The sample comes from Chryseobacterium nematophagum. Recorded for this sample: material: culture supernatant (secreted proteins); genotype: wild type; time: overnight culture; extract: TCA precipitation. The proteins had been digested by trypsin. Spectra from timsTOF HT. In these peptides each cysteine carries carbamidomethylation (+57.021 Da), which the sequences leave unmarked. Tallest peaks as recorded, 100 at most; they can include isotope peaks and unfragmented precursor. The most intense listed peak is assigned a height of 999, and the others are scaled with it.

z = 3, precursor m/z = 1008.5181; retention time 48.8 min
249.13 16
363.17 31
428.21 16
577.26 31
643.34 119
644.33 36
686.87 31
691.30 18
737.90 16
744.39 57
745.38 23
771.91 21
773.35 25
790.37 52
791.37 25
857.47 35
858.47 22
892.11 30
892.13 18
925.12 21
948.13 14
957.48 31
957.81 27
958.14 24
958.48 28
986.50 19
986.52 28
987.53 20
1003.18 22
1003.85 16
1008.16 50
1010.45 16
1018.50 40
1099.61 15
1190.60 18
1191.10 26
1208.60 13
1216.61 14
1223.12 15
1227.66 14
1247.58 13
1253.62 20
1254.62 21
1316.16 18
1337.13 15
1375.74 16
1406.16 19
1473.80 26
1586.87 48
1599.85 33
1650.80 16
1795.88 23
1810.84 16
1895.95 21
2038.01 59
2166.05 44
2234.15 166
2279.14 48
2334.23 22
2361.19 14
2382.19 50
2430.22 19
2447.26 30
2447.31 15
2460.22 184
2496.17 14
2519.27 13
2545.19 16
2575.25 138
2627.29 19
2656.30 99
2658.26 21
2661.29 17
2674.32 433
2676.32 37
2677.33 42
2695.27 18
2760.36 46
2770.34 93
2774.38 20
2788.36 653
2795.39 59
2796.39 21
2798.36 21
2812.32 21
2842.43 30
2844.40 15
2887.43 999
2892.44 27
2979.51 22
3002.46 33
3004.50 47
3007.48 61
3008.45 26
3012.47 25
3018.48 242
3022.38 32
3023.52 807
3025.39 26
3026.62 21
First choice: no peptide assigned